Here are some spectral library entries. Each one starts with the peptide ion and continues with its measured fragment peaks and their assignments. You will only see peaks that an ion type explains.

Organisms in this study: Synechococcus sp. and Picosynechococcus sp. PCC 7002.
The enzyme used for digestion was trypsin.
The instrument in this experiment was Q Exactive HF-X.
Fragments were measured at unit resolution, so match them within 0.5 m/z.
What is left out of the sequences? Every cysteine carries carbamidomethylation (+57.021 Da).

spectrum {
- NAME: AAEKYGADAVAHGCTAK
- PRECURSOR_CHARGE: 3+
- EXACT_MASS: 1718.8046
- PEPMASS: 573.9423
- m/z=240.3 abundance=8 ion=y(4)++
- m/z=337.5 abundance=28 ion=y(6)++ or b(7)-H2O++
- m/z=372.8 abundance=19 ion=y(7)++
- m/z=400.4 abundance=6 ion=b(4)+
- m/z=439.4 abundance=7 ion=b(9)++
- m/z=457.7 abundance=48 ion=y(9)++
- m/z=515.4 abundance=10 ion=y(10)++ or b(11)-H2O++
- m/z=536.3 abundance=37 ion=y(5)+
- m/z=537.5 abundance=13 ion=y(5)+ isotope
- m/z=550.5 abundance=22 ion=y(16)+++ or y(11)++
- m/z=568.4 abundance=22 ion=precursor-H2O+++
- m/z=579.2 abundance=8 ion=y(12)++
- m/z=621.5 abundance=6 ion=b(13)++
- m/z=661.0 abundance=100 ion=y(13)++
- m/z=673.4 abundance=37 ion=y(6)+
- m/z=725.1 abundance=32 ion=y(14)++
- m/z=726.5 abundance=5 ion=y(7)-H2O+
- m/z=744.5 abundance=38 ion=y(7)+
- m/z=745.4 abundance=14 ion=y(7)+ isotope
- m/z=787.6 abundance=13 ion=b(16)++
- m/z=789.6 abundance=16 ion=y(15)++
- m/z=806.4 abundance=21 ion=b(8)+
- m/z=807.3 abundance=8 ion=b(8)+ isotope
- m/z=877.4 abundance=23 ion=b(9)+
- m/z=878.4 abundance=11 ion=b(9)+ isotope
- m/z=976.5 abundance=7 ion=b(10)+
- m/z=1047.6 abundance=7 ion=b(11)+
}
Certainty: 99%

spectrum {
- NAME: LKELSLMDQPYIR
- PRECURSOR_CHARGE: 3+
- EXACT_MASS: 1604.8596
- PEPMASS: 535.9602
- m/z=274.9 abundance=23 ion=y(4)++
- m/z=396.2 abundance=7 ion=y(6)++
- m/z=399.3 abundance=4 ion=b(7)-H2O++
- m/z=408.6 abundance=5 ion=b(7)++
- m/z=451.5 abundance=9 ion=y(3)+
- m/z=461.9 abundance=16 ion=y(7)++
- m/z=465.8 abundance=13 ion=b(8)++
- m/z=484.4 abundance=17 ion=b(4)+
- m/z=518.5 abundance=11 ion=y(8)++
- m/z=548.4 abundance=100 ion=y(4)+
- m/z=549.4 abundance=18 ion=y(4)+ isotope
- m/z=562.0 abundance=17 ion=y(9)++
- m/z=571.4 abundance=6 ion=b(5)+
- m/z=676.5 abundance=9 ion=y(5)+
- m/z=684.5 abundance=11 ion=b(6)+
- m/z=685.5 abundance=4 ion=b(6)+ isotope
- m/z=716.6 abundance=4 ion=b(12)++
- m/z=774.5 abundance=6 ion=y(6)-NH3+
- m/z=791.4 abundance=15 ion=y(6)+
- m/z=792.5 abundance=4 ion=y(6)+ isotope
- m/z=815.6 abundance=13 ion=b(7)+
- m/z=816.5 abundance=4 ion=b(7)+ isotope
- m/z=930.6 abundance=7 ion=b(8)+
- m/z=1058.6 abundance=6 ion=b(9)+
}
Certainty: 99%

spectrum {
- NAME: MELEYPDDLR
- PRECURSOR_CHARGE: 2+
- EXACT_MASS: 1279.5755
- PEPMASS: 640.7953
- m/z=233.1 abundance=6 ion=a(2)+
- m/z=243.3 abundance=6 ion=b(2)-H2O+
- m/z=261.3 abundance=24 ion=b(2)+
- m/z=288.4 abundance=15 ion=y(2)+
- m/z=374.3 abundance=21 ion=b(3)+
- m/z=503.4 abundance=22 ion=b(4)+
- m/z=504.3 abundance=6 ion=b(4)+ isotope
- m/z=511.0 abundance=11 ion=y(8)++
- m/z=615.4 abundance=100 ion=y(5)+
- m/z=616.4 abundance=20 ion=y(5)+ isotope
- m/z=631.8 abundance=33 ion=precursor-H2O++
- m/z=666.3 abundance=40 ion=b(5)+
- m/z=667.4 abundance=8 ion=b(5)+ isotope
- m/z=778.5 abundance=83 ion=y(6)+
- m/z=779.5 abundance=23 ion=y(6)+ isotope
- m/z=907.4 abundance=41 ion=y(7)+
- m/z=908.5 abundance=11 ion=y(7)+ isotope
- m/z=993.5 abundance=7 ion=b(8)+
- m/z=1020.5 abundance=45 ion=y(8)+
- m/z=1021.5 abundance=23 ion=y(8)+ isotope
}
Certainty: 99%

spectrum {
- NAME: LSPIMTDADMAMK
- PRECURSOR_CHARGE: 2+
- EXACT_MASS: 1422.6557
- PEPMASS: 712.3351
- m/z=603.5 abundance=2 ion=y(11)-H2O++
- m/z=612.6 abundance=100 ion=y(11)++
- m/z=703.5 abundance=6 ion=precursor-H2O++
- m/z=882.4 abundance=4 ion=y(8)+
- m/z=1013.5 abundance=5 ion=y(9)+
}
Certainty: 99%

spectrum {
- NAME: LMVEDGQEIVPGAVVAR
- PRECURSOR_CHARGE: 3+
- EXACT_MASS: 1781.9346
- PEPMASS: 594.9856
- m/z=335.5 abundance=53 ion=y(7)++
- m/z=385.0 abundance=4 ion=y(8)++
- m/z=444.4 abundance=4 ion=y(4)+
- m/z=508.5 abundance=13 ion=b(9)++
- m/z=515.4 abundance=2 ion=y(5)+
- m/z=557.7 abundance=100 ion=b(10)++
- m/z=572.6 abundance=5 ion=y(6)+
- m/z=669.5 abundance=96 ion=y(7)+
- m/z=768.6 abundance=3 ion=y(8)+
- m/z=770.2 abundance=4 ion=y(15)++
- m/z=902.5 abundance=3 ion=b(8)+
- m/z=1015.4 abundance=13 ion=b(9)+
- m/z=1016.5 abundance=4 ion=b(9)+ isotope
}
Certainty: 99%